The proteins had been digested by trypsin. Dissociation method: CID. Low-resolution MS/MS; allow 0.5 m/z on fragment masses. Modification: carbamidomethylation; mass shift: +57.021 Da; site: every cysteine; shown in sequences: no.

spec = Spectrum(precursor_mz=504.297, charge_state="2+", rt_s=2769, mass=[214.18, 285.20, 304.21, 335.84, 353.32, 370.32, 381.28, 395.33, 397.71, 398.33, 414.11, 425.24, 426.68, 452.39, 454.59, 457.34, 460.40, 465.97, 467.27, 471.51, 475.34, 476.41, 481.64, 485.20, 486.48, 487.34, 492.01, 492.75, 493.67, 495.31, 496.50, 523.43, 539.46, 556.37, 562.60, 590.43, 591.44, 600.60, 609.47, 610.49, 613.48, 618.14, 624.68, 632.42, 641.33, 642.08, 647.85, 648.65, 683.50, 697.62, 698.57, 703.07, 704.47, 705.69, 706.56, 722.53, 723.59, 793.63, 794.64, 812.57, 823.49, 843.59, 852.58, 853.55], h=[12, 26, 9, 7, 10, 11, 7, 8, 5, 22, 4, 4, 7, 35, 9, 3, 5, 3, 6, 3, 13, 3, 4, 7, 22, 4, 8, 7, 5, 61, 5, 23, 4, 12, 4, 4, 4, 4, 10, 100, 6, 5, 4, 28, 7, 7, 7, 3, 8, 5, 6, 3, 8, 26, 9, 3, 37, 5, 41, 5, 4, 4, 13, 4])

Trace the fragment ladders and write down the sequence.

A neutral mass of 1006.579 Da follows from the precursor at m/z 504.297 with charge 2+.

The y series is read from the C-terminus and starts from water plus a proton (19.018):
y? 395.33: +376.31 = an unassigned stretch
y? 452.39: +57.06 = G
y? 523.43: +71.04 = A
y? 610.49: +87.06 = S
y? 723.59: +113.10 = L/I
y? 794.64: +71.05 = A
The whole peptide (MH+) lies 212.95 above the last y ion, matching a gap that could be G + R, or N + V

b ladder, starting at 1.007 for a proton, read from the N-terminus:
b2 214.18: +213.17 = a gap that could be G + R, or N + V
b3 285.20: +71.02 = A
b4 398.33: +113.13 = L/I
b6 556.37: +158.04 = a gap that could be A + S, or G + T
b7 613.48: +57.11 = G
b9 823.49: +210.01 = a gap that could be L/I + P
Delta mass, final b ion to full peptide (MH+ minus water): 166.09 = an unassigned stretch

These steps get as far as (213.17 Da)ALSAG(210.01 Da)(166.09 Da), leaving the gaps open. Leu and Ile weigh the same, so both are written L.

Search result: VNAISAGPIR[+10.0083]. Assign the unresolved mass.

213.17 Da is VN, whose residues add up to 213.111.
210.01 Da is PI, whose residues add up to 210.137.
166.09 Da is R[+10.0083], whose residues add up to 166.109.
Its calculated mass is 1006.580 Da, and the precursor gives 1006.579.

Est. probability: 0.99
Fragment matches: 214.18 -> b2+, 285.20 -> b3+, 353.32 -> y7-H2O++, 370.32 -> a4+, 381.28 -> b4-NH3+, 395.33 -> y3+, 398.33 -> b4+, 452.39 -> y4+, 457.34 -> a5+, 467.27 -> b5-H2O+, 495.31 -> p-H2O++, 523.43 -> y5+, 539.46 -> b6-NH3+, 556.37 -> b6+, 610.49 -> y6+, 613.48 -> b7+, 723.59 -> y7+, 794.64 -> y8+, 823.49 -> b9+